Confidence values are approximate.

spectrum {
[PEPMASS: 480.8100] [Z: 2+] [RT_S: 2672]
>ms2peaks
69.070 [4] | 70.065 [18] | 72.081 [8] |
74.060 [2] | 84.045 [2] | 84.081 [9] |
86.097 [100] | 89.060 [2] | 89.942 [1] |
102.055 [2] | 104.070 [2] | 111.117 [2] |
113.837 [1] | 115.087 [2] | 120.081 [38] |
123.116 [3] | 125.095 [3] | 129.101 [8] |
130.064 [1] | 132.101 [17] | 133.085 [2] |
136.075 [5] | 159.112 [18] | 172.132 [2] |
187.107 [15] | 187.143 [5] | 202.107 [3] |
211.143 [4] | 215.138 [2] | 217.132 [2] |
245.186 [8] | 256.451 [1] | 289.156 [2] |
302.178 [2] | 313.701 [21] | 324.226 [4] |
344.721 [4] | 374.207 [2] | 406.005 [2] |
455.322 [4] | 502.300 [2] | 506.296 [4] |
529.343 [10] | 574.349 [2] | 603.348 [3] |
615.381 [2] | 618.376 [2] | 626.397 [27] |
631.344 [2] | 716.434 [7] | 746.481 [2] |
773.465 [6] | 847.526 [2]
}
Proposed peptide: LTKYPLLL (confidence 35%); or ITKYPLLL (confidence 30%); or ITKYPLLI (confidence 30%)
Precursor neutral mass: 959.605 Da
What each peak is (first sequence): 70.065 P immonium, 74.060 T immonium, 84.081 K-NH3 immonium, 86.097 L/I immonium, 132.101 y1, 136.075 Y immonium, 187.143 a2, 211.143 internal PL, 215.138 b2, 245.186 y2, 302.178 b5 2+, 324.226 internal PLL, 374.207 internal YPL, 455.322 y4, 502.300 internal KYPL, 506.296 b4, 603.348 b5, 716.434 b6, 746.481 y6, 847.526 y7

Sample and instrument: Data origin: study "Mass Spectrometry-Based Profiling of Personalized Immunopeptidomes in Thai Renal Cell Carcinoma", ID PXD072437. The origin of the sample is Homo sapiens. Sample details: material: kidney tumour tissue; clinical group: renal cell carcinoma; extract: HLA class I immunopeptides (W6/32 immunoprecipitation); fraction: 7. Digestion: none; peptides measured without protease treatment. For these measurements the instrument was Q Exactive HF.